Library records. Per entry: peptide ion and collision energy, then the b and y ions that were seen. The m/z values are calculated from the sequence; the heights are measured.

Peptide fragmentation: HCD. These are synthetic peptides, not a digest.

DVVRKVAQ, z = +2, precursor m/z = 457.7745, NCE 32
```text
{147.08, 100} <y1>
{215.10, 31} <b2>
{218.11, 54} <y2>
{349.22, 8} <b6^2>
{350.73, 18} <y6^2>
{384.74, 12} <b7^2>
{400.26, 25} <y7^2>
{445.28, 5} <y4>
{470.27, 11} <b4>
{598.37, 52} <b5>
{601.38, 18} <y5>
{697.44, 43} <b6>
{700.45, 55} <y6>
{768.47, 73} <b7>
```

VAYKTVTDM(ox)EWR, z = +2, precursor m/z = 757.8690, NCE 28
```text
{171.11, 7} <b2>
{175.12, 12} <y1>
{334.18, 4} <b3>
{361.20, 18} <y2>
{462.27, 7} <b4>
{563.32, 14} <b5>
{591.28, 36} <y9^2>
{637.28, 18} <y4>
{662.39, 5} <b6>
{672.82, 40} <y10^2>
{708.33, 15} <y11^2>
{752.30, 6} <y5>
{853.35, 40} <y6>
{952.42, 37} <y7>
{1053.47, 100} <y8>
{1181.56, 18} <y9>
```

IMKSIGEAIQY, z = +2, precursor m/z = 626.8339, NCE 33
```text
{182.08, 51} <y1>
{245.13, 10} <b2>
{310.14, 45} <y2>
{373.23, 7} <b3>
{380.21, 5} <b7^2>
{415.73, 17} <b8^2>
{423.22, 1} <y3>
{460.26, 15} <b4>
{472.27, 3} <b9^2>
{494.26, 1} <y4>
{536.30, 2} <b10^2>
{573.34, 10} <b5>
{759.41, 21} <b7>
{830.44, 100} <b8>
{880.44, 4} <y8>
{943.53, 31} <b9>
{1008.54, 13} <y9>
{1071.59, 7} <b10>
{1139.58, 4} <y10>
```

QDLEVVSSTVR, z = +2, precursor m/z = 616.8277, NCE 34
```text
{175.12, 42} <y1>
{244.09, 41} <b2>
{357.18, 26} <b3>
{462.27, 25} <y4>
{486.22, 7} <b4>
{549.30, 82} <y5>
{648.37, 100} <y6>
{747.44, 85} <y7>
{876.48, 63} <y8>
{989.56, 40} <y9>
{1104.59, 18} <y10>
```

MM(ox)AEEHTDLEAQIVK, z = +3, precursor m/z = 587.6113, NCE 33
```text
{147.11, 85} <y1>
{246.18, 58} <y2>
{279.08, 36} <b2>
{350.12, 7} <b3>
{359.27, 20} <y3>
{373.14, 11} <b6^2>
{400.75, 31} <y7^2>
{423.66, 4} <b7^2>
{479.16, 7} <b4>
{481.17, 9} <b8^2>
{487.32, 8} <y4>
{558.36, 32} <y5>
{577.31, 27} <y10^2>
{602.24, 21} <b10^2>
{608.21, 4} <b5>
{637.76, 18} <b11^2>
{641.84, 15} <y11^2>
{687.40, 28} <y6>
{701.78, 7} <b12^2>
{706.36, 10} <y12^2>
{741.88, 100} <y13^2>
{745.26, 4} <b6>
{800.49, 33} <y7>
{815.39, 60} <y14^2>
{915.51, 28} <y8>
{961.34, 4} <b8>
{1016.56, 36} <y9>
{1153.62, 8} <y10>
{1203.47, 3} <b10>
{1274.50, 8} <b11>
{1402.56, 3} <b12>
```